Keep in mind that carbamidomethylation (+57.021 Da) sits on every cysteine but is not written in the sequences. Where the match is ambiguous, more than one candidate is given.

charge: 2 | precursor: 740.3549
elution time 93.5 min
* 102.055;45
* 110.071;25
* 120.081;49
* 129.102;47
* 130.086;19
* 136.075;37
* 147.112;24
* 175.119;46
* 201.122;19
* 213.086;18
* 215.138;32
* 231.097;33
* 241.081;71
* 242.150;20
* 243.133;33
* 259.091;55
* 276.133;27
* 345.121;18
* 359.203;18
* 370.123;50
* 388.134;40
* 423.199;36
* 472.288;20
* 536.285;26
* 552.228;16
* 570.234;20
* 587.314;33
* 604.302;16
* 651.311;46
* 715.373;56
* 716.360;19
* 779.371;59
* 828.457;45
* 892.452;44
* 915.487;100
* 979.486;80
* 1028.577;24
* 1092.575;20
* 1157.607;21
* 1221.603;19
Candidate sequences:
1) EEELSLQDITM(+15.99)R (99%)
Formula: C60H102N16O25S
Monoisotopic mass: 1478.6923 Da
Explained intensity: 78%
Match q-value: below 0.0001
Protein: Actin-binding protein WASF1 (Wasf1, Q8R5H6)
Observed mass: 1478.695 Da
Peak assignments:
ion	m/z
a1	102.055
y1	175.119
internal-LS	201.122
internal-IT	215.138
a2	231.097
b2-H2O	241.081
internal-LQ	242.150
internal-EL	243.133
b2	259.091
y3-CH4SO	359.203
b3-H2O	370.123
b3	388.134
y3	423.199
y4-CH4SO	472.288
y4	536.285
b5-H2O	570.234
y5-CH4SO	587.314
y5	651.311
y6-CH4SO	715.373
y6	779.371
y7-CH4SO	828.457
y7	892.452
y8-CH4SO	915.487
y8	979.486
y9-CH4SO	1028.577
y9	1092.575
y10-CH4SO	1157.607
y10	1221.603

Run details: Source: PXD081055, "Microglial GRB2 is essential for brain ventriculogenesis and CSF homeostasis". The sample is from Mus musculus. Conditions of this sample: material: whole brain; genotype: microglia-specific Grb2 knockout (Cx3cr1-Cre Grb2 fl/fl); health: hydrocephalus. Digestion enzyme: trypsin. Data were collected with HCD fragmentation on Q Exactive Plus.